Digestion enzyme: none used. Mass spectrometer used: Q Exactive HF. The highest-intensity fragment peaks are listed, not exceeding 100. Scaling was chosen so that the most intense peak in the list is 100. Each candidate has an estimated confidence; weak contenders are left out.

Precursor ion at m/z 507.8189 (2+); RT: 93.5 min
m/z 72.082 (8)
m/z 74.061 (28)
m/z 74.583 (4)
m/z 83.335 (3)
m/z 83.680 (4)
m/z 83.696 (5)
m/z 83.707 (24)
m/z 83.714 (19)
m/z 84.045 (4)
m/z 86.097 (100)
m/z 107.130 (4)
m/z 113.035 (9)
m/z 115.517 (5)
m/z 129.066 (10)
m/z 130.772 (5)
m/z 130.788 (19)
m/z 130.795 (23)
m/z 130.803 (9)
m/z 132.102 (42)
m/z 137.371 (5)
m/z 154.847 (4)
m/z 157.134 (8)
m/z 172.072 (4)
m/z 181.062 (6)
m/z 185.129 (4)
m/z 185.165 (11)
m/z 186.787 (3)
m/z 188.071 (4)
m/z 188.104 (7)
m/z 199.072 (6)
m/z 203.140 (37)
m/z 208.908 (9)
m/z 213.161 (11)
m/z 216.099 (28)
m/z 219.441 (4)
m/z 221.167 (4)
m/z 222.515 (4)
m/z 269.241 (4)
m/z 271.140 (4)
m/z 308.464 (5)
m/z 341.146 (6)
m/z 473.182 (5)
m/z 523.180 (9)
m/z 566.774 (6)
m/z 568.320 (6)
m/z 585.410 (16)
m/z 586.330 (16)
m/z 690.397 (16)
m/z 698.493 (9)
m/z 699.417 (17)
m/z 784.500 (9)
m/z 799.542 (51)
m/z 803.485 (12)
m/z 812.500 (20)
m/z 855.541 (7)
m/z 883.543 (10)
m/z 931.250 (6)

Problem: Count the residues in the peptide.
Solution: Number of residues: 9.

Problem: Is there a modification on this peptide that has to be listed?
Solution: No reportable modification.

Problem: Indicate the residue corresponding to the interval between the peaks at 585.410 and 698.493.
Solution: The gap amounts to 113.083; the matching residue is leucine or isoleucine (L/I) at residue mass 113.084.

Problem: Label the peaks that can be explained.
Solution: y1 = 132.10, y2 = 203.14, y5 = 585.41, y6 = 698.49, y7 = 799.54, b2 = 216.10, b5 = 586.33, b6 = 699.42, b7 = 812.50, b8 = 883.54, y2-H2O = 185.13, b2-NH3 = 199.07, b5-H2O = 568.32, a1 = 74.06, a2 = 188.10, a8 = 855.54, L/I immonium = 86.10

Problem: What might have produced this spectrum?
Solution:
* TNTLRILAL: very high, 99%

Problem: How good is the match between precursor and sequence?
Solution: -0.1 ppm, based on a calculated m/z of 507.8189.

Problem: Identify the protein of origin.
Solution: Splicing factor 3B subunit 3 (SF3B3, Q15393), residues 759 to 767.

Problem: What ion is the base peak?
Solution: m/z 86.097 is labelled L/I immonium, which refers to the immonium ion of leucine or isoleucine.